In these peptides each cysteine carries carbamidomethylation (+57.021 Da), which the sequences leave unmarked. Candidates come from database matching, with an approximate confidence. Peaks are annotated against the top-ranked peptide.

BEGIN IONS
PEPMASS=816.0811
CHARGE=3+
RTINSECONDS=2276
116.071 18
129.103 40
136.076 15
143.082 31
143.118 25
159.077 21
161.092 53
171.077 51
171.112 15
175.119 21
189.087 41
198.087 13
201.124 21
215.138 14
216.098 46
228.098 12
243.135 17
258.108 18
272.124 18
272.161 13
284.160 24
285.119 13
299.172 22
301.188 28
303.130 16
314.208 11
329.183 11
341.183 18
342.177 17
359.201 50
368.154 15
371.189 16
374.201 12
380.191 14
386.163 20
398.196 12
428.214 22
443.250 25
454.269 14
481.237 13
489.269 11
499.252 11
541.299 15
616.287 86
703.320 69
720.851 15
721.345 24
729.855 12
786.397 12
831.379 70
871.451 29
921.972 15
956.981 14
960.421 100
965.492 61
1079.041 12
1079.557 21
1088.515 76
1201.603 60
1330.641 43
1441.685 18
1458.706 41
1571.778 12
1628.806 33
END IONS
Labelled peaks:
175.119,y_1+ +R
359.201,y_3+ +PS
616.287,y_5+ +PC
703.320,y_6+ +S
831.379,y_7+ +Q
960.421,y_8+ +E
1088.515,y_9+ +K
1201.603,y_10+ +L
1330.641,y_11+ +E
1458.706,y_12+ +Q
729.855,y_12++
1571.778,y_13+ +L
786.397,y_13++
1628.806,y_14+ +G
871.451,y_15++ +L
921.972,y_16++ +T
965.492,y_17++ +S
189.087,b_2+ +TS
342.177,y_3-NH3+
1441.685,y_12-NH3+
720.851,y_12-H2O++
721.345,y_12-NH3++
956.981,y_17-NH3++
171.077,b_2-H2O+
272.124,b_3-H2O+
386.163,b_5-H2O+
499.252,b_6-H2O+
161.092,a_2+
143.118,internal GI-CO
159.077,internal TG
171.112,internal GI
198.087,internal QS-H2O
201.124,internal IS
215.138,internal TL
216.098,internal QS
243.135,internal EL
258.108,internal QE
272.161,internal TLG
299.172,internal GLQ
303.130,internal STGG
329.183,internal TGGI
428.214,internal GLQE
Hits:
* TSTGGISTLGLQELKEQSPCPSR, probability 0.99
Chemical formula: C101H172N30O38S | Theoretical neutral mass: 2445.2170 Da | Error: +1.8 ppm | Bond coverage: 16 of 22 | Precursor neutral mass: 2445.221 Da

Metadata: Conditions of this sample: run type: standard. Peptides were fragmented with HCD. The peptides are synthetic standards.